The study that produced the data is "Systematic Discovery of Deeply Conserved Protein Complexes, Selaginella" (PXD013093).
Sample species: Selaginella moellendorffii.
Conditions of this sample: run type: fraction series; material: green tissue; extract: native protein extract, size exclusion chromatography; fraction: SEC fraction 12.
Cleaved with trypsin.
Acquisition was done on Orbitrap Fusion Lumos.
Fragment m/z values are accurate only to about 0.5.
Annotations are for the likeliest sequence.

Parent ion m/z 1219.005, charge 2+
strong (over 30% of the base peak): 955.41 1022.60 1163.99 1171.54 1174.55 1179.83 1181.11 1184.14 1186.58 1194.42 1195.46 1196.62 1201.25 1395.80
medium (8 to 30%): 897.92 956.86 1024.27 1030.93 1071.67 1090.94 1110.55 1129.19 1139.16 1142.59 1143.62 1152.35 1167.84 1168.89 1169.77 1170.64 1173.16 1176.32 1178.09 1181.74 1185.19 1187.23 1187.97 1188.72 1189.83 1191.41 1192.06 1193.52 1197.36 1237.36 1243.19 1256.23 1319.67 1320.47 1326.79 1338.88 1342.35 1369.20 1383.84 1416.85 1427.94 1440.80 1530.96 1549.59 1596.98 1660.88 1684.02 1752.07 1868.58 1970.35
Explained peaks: 1022.60 y9 | 1169.77 y24++ | 1338.88 y12 | 1395.80 y13 | 1596.98 y16 | 1684.02 y17
Top candidate: VGEENPGASSGGGDSNSGSTQEEER, probability 90%
Modified residues: none; Formula: C92H145N31O47; Share of listed intensity explained: 9%; Bond coverage: 6 of 24; Precursor neutral mass: 2435.995 Da